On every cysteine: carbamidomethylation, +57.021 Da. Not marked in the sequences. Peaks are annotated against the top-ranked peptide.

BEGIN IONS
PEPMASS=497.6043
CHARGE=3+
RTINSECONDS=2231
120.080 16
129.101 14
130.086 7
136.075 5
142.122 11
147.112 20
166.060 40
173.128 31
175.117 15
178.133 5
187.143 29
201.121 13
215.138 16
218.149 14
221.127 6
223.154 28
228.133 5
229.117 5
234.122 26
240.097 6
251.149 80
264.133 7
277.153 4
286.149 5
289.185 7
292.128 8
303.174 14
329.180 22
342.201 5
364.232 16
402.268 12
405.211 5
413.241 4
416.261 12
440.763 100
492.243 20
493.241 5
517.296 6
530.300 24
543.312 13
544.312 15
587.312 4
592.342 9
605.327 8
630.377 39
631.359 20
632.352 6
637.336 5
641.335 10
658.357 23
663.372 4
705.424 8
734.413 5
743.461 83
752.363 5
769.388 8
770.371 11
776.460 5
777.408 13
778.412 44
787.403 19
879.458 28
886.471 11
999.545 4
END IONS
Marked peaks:
- 175.117: y1 +R
- 303.174: y2 +Q
- 416.261: y3 +L
- 530.300: y4 +N
- 658.357: y5 +Q
- 787.403: y6 +E
- 886.471: y7 +V
- 999.545: y8 +I
- 201.121: b2 +TV
- 329.180: b3 +Q
- 492.243: b4 +Y
- 605.327: b5 +I
- 286.149: y2-NH3
- 641.335: y5-NH3
- 769.388: y6-H2O
- 770.371: y6-NH3
- 637.336: y10-NH3 2+
- 587.312: b5-H2O
- 173.128: a2
- 342.201: internal IVE
- 405.211: internal QYI
- 136.075: Imm-Y
Peptide matches:
#1 TVQYIVEQNLQR [99%]
PTMs: none; Molecular formula: C65H107N19O21; Calculated monoisotopic mass: 1489.7889 Da; Bond coverage: 10 of 11; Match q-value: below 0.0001; Organism: Caenorhabditis elegans; Observed mass: 1489.791 Da

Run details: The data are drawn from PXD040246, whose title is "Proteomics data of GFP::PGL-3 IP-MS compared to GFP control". This sample is of Caenorhabditis elegans origin. The sample: material: embryos; treatment: heat stress (26 °C); extract: GFP-Trap immunoprecipitation. The proteins underwent trypsin digestion. MS instrument: Orbitrap Exploris 480 | fragmentation: HCD.